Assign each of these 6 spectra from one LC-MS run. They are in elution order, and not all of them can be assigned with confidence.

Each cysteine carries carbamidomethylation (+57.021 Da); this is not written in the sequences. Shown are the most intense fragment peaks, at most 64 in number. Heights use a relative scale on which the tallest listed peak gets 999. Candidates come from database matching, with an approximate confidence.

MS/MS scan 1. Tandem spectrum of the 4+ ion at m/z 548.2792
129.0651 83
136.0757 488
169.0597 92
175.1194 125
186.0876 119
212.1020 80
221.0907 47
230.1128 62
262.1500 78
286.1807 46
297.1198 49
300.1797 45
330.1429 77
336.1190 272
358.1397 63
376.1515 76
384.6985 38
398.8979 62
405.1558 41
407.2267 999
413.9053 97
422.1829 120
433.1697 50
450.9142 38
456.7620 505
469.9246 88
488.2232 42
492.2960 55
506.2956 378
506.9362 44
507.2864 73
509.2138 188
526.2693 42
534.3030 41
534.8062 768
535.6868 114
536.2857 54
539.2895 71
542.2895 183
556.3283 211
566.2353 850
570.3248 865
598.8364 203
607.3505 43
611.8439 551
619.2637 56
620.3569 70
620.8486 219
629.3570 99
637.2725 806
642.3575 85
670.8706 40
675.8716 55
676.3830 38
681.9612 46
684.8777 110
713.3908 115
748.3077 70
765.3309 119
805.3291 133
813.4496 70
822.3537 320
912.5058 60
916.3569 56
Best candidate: (+28.03)-KDGNK(+28.03)VDVVGATQGQAGSCSR (confidence 0.75) or K(+28.03)DGNK(+28.03)VDVVGATQGQAGSCSR (confidence 0.15)
Localization is not certain.
Fragment annotation under the best match: 129.0651 int. GA, 175.1194 y1, 186.0876 int. QG, 212.1020 int. TQ-18, 230.1128 int. TQ, 262.1500 y2, 300.1797 b5^2, 405.1558 y3-17, 407.2267 b7^2, 422.1829 y3, 456.7620 b8^2, 506.2956 b9^2, 509.2138 y4, 534.8062 b10^2, 542.2895 b16^3, 566.2353 y5, 570.3248 b11^2, 611.8439 b12-18^2, 619.2637 y6-18, 620.8486 b12^2, 637.2725 y6, 675.8716 b13-18^2, 684.8777 b13^2, 713.3908 b14^2, 748.3077 y7-17, 765.3309 y7, 805.3291 y8-17, 813.4496 b7, 822.3537 y8

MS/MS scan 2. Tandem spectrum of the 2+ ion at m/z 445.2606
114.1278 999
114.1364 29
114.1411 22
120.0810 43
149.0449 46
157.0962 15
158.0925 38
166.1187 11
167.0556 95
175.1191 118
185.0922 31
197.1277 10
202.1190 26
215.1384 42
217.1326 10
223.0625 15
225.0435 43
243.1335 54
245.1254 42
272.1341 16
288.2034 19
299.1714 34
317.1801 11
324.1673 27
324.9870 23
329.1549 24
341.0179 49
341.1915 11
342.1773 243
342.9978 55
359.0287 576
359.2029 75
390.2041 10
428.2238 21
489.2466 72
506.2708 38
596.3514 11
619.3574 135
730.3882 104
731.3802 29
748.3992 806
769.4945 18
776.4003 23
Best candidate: (+28.03)-IEIFPSR (confidence 0.90)
Formula: C42H68N10O11 | Theoretical neutral mass: 888.5069 Da | Matched intensity: 71% | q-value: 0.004
Fragment annotation: 114.1278 a1, 120.0810 immonium F, 157.0962 int. PS-28, 158.0925 y1-17, 175.1191 y1, 185.0922 int. PS, 215.1384 int. EI-28, 243.1335 int. EI, 245.1254 y2-17, 341.1915 y3-18, 342.1773 y3-17, 359.2029 y3, 390.2041 int. EIF, 489.2466 y4-17, 506.2708 y4, 619.3574 y5, 730.3882 y6-18, 731.3802 y6-17, 748.3992 y6

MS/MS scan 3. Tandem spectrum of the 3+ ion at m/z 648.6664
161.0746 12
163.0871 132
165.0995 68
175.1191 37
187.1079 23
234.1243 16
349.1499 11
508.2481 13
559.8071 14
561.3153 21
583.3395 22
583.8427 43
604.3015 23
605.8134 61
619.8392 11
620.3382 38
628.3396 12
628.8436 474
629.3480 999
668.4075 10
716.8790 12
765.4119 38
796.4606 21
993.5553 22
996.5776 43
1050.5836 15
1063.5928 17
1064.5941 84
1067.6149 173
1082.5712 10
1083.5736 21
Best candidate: DVEAPSSNEK(+28.03)ALGLLCGR (confidence 0.35) or another sequence or form (confidence 0.65)
Fragment annotation: 175.1191 y1, 187.1079 a2, 716.8790 y13^2, 765.4119 y14^2

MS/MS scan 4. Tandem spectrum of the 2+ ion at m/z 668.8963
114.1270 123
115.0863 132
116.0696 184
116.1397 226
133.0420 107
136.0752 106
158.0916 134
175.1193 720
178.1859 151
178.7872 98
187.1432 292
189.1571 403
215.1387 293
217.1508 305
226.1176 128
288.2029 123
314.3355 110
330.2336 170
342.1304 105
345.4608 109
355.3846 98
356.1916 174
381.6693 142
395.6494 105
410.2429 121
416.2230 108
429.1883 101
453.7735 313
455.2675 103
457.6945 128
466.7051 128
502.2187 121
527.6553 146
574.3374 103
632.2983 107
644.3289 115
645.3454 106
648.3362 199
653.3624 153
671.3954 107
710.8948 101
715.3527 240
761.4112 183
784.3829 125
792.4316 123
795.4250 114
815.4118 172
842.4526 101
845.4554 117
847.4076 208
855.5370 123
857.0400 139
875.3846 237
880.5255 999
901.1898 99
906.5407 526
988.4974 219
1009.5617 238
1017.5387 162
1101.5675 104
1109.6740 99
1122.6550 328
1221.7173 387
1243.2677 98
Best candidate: (+28.03)-SVIEPLPVTPTR (confidence 0.40) or another sequence or form (confidence 0.60)
Fragment annotation: 116.0696 b1, 158.0916 y1-17, 175.1193 y1, 187.1432 a2, 215.1387 b2, 356.1916 y3-17, 653.3624 y6-17, 880.5255 y8, 1009.5617 y9, 1122.6550 y10, 1221.7173 y11

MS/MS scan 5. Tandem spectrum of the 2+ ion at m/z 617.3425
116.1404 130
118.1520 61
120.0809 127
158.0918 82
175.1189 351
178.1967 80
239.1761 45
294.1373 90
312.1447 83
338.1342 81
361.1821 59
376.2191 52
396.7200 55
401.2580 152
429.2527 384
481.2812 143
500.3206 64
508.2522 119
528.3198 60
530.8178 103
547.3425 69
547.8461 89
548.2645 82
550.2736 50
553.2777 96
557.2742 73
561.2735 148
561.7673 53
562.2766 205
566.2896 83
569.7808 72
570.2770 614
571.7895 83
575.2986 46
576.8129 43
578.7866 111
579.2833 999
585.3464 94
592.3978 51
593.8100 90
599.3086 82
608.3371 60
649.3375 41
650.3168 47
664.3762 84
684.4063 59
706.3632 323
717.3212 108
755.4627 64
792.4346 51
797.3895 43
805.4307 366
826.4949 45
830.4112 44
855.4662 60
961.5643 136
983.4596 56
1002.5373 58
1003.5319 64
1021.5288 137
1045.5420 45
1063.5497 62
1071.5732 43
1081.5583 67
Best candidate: MVK(+70.04)VGVNGFGR (confidence 0.80) or another sequence or form (confidence 0.20)
Fragment annotation: 120.0809 immonium F, 158.0918 y1-17, 175.1189 y1, 401.2580 a3, 429.2527 b3, 528.3198 b4, 550.2736 y5, 585.3464 b5, 608.3371 prec-18^2, 649.3375 y6, 684.4063 b6, 706.3632 y7, 805.4307 y8, 855.4662 b8, 1002.5373 b9, 1003.5319 b9 13C

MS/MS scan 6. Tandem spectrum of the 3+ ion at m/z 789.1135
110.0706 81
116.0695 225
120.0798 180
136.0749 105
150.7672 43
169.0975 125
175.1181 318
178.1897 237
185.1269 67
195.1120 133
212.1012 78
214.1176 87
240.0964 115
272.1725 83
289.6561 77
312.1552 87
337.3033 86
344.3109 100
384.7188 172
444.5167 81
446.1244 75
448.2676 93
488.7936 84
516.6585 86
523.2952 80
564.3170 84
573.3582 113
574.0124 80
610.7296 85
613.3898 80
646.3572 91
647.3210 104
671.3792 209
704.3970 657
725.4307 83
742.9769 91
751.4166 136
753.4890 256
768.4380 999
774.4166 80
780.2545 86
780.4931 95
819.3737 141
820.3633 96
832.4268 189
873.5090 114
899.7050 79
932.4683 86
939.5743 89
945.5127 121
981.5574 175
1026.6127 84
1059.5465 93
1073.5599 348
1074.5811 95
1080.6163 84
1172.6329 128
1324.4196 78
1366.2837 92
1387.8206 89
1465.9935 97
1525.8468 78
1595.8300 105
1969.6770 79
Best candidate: GEINFK(+14.02)D(+14.02)IQVIVNVPPTVQAR (confidence 0.20) or GE(+14.02)INFK(+14.02)DIQVIVNVPPTVQAR (confidence 0.15) or GE(+14.02)INFKD(+14.02)IQVIVNVPPTVQAR (confidence 0.05) or another sequence or form (confidence 0.60)
Localization is not certain.
Fragment annotation under the best match: 120.0798 immonium F, 175.1181 y1, 384.7188 y7^2, 671.3792 y6, 751.4166 y7-17, 768.4380 y7, 832.4268 b7, 945.5127 b8, 981.5574 y9, 1073.5599 b9, 1080.6163 y10, 1172.6329 b10

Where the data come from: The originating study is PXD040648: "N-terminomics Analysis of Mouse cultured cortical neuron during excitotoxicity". Sample organism: Mus musculus. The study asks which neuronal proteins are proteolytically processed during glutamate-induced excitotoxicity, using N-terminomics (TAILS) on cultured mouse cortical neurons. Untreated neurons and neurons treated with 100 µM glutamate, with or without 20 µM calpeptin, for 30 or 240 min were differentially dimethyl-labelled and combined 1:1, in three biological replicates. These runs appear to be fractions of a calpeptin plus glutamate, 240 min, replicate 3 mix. RIPA lysates, acetone precipitation, reduction/alkylation, light/heavy formaldehyde dimethylation, 1:1 mixing, trypsin digestion, polyglycerol-aldehyde negative selection of N-terminal peptides (TAILS), SDB-RPS desalting, fractionation, LC-MS/MS on LTQ-Orbitrap. Experimental condition: strain: C57BL/6; material: primary cortical neurons (embryonic, 7 days in vitro); medium: neurobasal medium with B27; extract: N-terminal peptide enrichment (TAILS); fraction: fraction 1. The protease used was trypsin. Note that the data were acquired on LTQ Orbitrap with HCD fragmentation.